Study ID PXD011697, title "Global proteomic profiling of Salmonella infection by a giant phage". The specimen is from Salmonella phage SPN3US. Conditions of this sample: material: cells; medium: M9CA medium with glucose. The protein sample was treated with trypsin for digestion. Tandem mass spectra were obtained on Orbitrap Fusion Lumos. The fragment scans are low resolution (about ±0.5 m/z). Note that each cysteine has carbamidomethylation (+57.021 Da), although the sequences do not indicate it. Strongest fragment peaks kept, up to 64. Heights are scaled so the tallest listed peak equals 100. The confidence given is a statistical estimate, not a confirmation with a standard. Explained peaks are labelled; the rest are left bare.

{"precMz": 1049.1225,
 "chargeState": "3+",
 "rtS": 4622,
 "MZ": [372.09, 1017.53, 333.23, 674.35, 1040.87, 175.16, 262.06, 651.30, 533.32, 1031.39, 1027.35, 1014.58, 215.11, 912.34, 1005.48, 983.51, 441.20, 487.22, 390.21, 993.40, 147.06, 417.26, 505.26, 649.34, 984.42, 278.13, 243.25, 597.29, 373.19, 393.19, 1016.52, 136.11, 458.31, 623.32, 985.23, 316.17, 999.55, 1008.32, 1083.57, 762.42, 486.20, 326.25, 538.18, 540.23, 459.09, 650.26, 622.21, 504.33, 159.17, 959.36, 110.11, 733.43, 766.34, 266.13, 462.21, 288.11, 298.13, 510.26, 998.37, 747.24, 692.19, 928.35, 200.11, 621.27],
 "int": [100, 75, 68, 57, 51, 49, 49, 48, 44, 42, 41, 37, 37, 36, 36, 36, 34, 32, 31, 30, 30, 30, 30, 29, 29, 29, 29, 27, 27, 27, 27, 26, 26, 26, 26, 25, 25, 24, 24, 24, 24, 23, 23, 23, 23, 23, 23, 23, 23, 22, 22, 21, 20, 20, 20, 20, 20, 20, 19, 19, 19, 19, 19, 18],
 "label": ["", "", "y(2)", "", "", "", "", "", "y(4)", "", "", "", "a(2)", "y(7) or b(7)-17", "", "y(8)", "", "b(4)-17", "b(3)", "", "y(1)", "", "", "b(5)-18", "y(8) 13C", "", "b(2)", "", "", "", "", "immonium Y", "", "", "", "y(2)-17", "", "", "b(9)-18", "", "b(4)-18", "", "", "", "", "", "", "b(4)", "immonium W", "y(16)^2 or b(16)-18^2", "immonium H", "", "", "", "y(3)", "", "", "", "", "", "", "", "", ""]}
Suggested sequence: ELM[Oxidation]NYDFTAQM[Oxidation]EDSLDQVANHQAEWK (high)
Mods: oxidation on M3 and oxidation on M11
Chemical formula: C134H197N35O49S2
Mass error: +0.5 ppm
Explained intensity: 31%
Backbone bonds with an ion: 8 of 25
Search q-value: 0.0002
Neutral mass: 3144.346 Da
Residues whose order the peaks leave open: E1-L2, Y5-V18, A19-Q22